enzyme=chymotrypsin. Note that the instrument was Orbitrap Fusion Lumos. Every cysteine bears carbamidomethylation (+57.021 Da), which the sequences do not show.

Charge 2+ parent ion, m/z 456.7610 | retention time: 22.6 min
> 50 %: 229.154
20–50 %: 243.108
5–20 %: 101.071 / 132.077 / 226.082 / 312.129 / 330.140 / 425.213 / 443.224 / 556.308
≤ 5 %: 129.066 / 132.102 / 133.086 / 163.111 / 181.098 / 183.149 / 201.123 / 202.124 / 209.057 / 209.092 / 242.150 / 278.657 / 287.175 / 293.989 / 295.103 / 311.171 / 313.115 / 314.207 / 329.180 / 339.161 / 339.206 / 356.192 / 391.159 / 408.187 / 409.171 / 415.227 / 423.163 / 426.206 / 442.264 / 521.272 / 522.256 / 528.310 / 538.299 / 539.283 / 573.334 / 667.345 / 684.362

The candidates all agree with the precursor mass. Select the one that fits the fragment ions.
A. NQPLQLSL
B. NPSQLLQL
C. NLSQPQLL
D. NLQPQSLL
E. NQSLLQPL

E, sequence NQSLLQPL. Compare the matched b and y ions: 2 for A, 1 for B, 2 for C, 2 for D and 7 for E.

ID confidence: 99%
Assignments:
229.15 → y2
243.11 → b2
425.21 → b4-18
312.13 → b3-18
443.22 → b4
330.14 → b3
556.31 → b5
101.07 → immonium Q
226.08 → b2-17
242.15 → int LQ
201.12 → int SL
132.10 → y1
539.28 → b5-17
314.21 → int SLL
667.35 → b6-17
311.17 → int QSL-18
684.36 → b6
528.31 → a5
329.18 → int QSL
313.12 → b3-17
538.30 → b5-18
442.26 → int QSLL
415.23 → a4